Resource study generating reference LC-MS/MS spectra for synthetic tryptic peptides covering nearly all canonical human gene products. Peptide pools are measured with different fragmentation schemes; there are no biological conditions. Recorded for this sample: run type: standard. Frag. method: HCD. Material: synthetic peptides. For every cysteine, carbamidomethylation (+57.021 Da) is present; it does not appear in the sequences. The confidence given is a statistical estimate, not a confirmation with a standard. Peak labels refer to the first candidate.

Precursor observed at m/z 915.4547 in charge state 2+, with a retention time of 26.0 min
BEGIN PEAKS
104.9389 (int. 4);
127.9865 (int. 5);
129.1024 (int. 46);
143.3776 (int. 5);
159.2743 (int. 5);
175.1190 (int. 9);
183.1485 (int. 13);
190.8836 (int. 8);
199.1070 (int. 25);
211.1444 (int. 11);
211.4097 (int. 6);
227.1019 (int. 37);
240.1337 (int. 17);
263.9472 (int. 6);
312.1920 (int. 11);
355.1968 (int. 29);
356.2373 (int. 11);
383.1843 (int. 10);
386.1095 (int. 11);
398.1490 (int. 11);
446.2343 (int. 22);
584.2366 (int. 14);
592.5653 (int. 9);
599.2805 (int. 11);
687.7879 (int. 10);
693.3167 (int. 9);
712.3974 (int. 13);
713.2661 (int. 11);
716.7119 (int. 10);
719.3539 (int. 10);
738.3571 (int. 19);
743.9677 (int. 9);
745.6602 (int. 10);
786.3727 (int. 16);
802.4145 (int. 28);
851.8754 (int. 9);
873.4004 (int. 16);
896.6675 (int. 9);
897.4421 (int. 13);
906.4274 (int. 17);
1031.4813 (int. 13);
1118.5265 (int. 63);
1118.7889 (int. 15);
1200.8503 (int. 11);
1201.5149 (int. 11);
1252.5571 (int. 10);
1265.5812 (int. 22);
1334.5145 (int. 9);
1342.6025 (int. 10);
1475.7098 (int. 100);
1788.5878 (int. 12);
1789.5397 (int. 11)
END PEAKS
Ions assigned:
ion	m/z
y1	175.12
y4	446.23
y7	786.37
y8	873.40
y10	1031.48
y12	1265.58
y14	1475.71
y14^2+	738.36
y15^2+	802.41
b2	227.10
b3	355.20
b6	712.40
a2	199.11
int. PL-CO	183.15
int. PL	211.14
Top candidate: PEKPLFSSASPQDSSPR
Estimated confidence: near certain, 99%
Next best: -
Monoisotopic mass: 1828.8955 Da; Precursor mass error: -0.4 ppm; Share of listed intensity explained: 45%; Observed mass: 1828.895 Da; Residues whose order the peaks leave open: P1-E2, P4-L5, S8-A9, P11-D13, S14-P16